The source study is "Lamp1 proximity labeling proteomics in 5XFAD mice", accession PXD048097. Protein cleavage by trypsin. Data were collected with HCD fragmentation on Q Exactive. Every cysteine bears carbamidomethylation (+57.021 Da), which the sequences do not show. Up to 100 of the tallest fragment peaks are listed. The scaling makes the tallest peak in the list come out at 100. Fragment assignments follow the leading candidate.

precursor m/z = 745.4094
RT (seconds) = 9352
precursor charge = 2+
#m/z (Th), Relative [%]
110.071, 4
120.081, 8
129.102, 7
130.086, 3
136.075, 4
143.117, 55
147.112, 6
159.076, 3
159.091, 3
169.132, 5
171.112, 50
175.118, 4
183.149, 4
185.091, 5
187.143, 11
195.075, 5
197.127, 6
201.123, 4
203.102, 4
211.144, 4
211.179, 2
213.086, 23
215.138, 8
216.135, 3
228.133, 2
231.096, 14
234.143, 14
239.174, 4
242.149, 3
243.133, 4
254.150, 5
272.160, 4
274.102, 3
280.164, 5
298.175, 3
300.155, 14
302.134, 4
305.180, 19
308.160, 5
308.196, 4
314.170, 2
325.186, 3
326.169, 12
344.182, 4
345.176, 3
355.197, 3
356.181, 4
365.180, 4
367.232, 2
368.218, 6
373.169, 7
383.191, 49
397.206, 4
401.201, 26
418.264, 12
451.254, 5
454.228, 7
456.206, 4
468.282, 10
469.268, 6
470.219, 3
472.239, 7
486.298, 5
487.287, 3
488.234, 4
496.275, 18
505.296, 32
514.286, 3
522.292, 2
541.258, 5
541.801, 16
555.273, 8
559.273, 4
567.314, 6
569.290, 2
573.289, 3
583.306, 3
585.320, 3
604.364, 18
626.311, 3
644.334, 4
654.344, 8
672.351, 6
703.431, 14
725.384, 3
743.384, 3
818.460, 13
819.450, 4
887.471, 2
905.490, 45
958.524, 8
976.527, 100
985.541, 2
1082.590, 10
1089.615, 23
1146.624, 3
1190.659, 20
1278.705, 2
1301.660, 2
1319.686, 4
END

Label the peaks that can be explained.
y1-18 129.102; y1-17 130.086; a2 143.117; y1 147.112; internal AS 159.076; b2 171.112; internal TI-28 187.143; internal TI-18 197.127; internal SL 201.123; internal ET-28 203.102; internal ET-18 213.086; internal TI 215.138; y2-18 216.135; internal ET 231.096; y2 234.143; internal LE 243.133; a3 272.160; internal ASD 274.102; b3 300.155; internal SDV 302.134; y3 305.180; internal DVV 314.170; internal LET-18 326.169; internal LET 344.182; internal ASDV 373.169; b4-18 383.191; b4 401.201; y4 418.264; y5-18 487.287; b5-18 496.275; y5 505.296; b5 514.286; b6-18 567.314; b6 585.320; y6 604.364; b7-18 654.344; b7 672.351; y7 703.431; y8 818.460; y9-18 887.471; y9 905.490; y10-18 958.524; y10 976.527; y11 1089.615; y12 1190.659

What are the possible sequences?
GLETIASDVVSLASK
ID confidence: confident

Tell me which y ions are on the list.
y1, y2, y3, y4, y5, y6, y7, y8, y9, y10, y11 and y12.